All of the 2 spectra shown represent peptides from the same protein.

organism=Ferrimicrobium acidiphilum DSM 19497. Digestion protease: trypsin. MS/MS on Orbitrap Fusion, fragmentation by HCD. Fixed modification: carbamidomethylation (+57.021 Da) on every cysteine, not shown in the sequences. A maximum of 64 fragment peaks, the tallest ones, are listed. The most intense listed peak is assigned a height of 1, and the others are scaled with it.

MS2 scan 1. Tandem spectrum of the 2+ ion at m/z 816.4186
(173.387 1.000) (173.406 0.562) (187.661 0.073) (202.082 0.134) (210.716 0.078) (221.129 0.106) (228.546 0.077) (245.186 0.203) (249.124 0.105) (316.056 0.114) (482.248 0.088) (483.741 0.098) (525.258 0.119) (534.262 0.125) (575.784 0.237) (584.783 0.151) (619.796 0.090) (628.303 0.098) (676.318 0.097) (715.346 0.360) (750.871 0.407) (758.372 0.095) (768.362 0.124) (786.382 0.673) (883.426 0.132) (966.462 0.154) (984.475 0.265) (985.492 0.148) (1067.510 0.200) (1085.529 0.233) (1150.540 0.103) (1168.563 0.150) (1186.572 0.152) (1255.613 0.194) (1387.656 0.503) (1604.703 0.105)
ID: TFITHDAPTTTSNLL 99%
What each peak is: y2 245.186, b2 249.124, b6 715.346, b7 786.382, b8 883.426, b9 984.475, b10 1085.529, b11 1186.572, b13 1387.656, b14^2+ 750.871, b7-H2O 768.362, b9-H2O 966.462, b9-H2O^2+ 483.741, b10-H2O 1067.510, b10-H2O^2+ 534.262, b11-H2O 1168.563, b11-H2O^2+ 584.783, b12-H2O 1255.613, b12-H2O^2+ 628.303, a2 221.129, int. SN 202.082

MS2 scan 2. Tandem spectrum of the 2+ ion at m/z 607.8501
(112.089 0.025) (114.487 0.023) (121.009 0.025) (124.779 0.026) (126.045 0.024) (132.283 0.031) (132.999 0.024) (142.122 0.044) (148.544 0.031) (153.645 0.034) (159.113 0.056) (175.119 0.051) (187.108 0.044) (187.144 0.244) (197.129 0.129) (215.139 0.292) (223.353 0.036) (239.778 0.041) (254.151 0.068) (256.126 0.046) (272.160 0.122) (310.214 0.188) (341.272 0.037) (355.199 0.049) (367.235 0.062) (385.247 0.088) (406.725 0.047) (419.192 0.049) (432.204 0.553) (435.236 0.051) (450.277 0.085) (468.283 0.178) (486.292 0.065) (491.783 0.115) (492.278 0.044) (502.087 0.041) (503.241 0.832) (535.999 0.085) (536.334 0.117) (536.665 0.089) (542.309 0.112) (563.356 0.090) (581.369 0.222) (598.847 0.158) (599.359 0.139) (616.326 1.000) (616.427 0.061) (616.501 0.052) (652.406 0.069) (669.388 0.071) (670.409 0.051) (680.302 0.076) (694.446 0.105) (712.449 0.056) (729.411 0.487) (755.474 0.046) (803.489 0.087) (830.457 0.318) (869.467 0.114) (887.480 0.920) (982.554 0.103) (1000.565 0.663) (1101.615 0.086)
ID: LTLGTLLAPCR 99%
What each peak is: y1 175.119, y3 432.204, y4 503.241, y5 616.326, y6 729.411, y7 830.457, y8 887.480, y9 1000.565, y10 1101.615, b2 215.139, b4 385.247, b5 486.292, y7-H2O^2+ 406.725, y8-H2O 869.467, y8-H2O^2+ 435.236, y9-H2O 982.554, y9-H2O^2+ 491.783, y9-NH3^2+ 492.278, y10-H2O^2+ 542.309, b2-H2O 197.129, b3-H2O 310.214, b4-H2O 367.235, b5-H2O 468.283, b6-H2O 581.369, b7-H2O 694.446, a2 187.144, prec-H2O^2+ 598.847, int. TLG-H2O 254.151, int. TLG 272.160

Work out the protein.
FeS cluster assembly protein SufD (sufD, A0A0D8FYZ7).

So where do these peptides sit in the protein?
LTLGTLLAPCR (115-125), TFITHDAPTTTSNLL (265-279).

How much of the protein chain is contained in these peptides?
Residues covered: 26; residues in the protein: 399; coverage: 7%.